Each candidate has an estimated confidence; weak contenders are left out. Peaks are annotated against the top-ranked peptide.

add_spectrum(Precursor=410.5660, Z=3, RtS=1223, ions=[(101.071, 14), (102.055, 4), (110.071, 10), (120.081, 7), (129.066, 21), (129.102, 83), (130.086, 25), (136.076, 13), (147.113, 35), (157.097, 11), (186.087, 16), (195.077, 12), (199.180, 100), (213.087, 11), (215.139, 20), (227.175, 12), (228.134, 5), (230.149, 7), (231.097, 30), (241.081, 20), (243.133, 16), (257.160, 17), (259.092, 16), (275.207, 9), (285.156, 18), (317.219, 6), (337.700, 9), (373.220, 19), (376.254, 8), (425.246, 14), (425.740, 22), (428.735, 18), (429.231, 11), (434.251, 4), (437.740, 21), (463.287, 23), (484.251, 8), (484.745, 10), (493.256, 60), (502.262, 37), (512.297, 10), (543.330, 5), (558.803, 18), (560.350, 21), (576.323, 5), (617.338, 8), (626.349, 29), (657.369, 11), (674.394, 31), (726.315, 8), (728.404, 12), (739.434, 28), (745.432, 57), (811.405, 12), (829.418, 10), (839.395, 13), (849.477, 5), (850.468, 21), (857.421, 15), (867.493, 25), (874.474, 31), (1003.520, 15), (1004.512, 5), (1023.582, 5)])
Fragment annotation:
147.113: y1
317.219: y3
560.350: y5
674.394: y6
337.700: y6++
745.432: y7
373.220: y7++
874.474: y8
437.740: y8++
1003.520: y9
502.262: y9++
558.803: y10++
227.175: b2
129.102: y1-H2O
130.086: y1-NH3
543.330: y5-NH3
657.369: y6-NH3
728.404: y7-NH3
428.735: y8-H2O++
429.231: y8-NH3++
493.256: y9-H2O++
199.180: a2
186.087: AN internal
215.139: IE-CO internal
231.097: EE-CO internal
241.081: EE-H2O internal
243.133: IE internal
259.092: EE internal
102.055: immonium E
Match: LIEEANSRGLK [confident, 99%]
Monoisotopic mass: 1228.6776 Da | Share of listed intensity explained: 63%

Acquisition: Fragmentation technique: HCD. Origin: chemical peptide synthesis.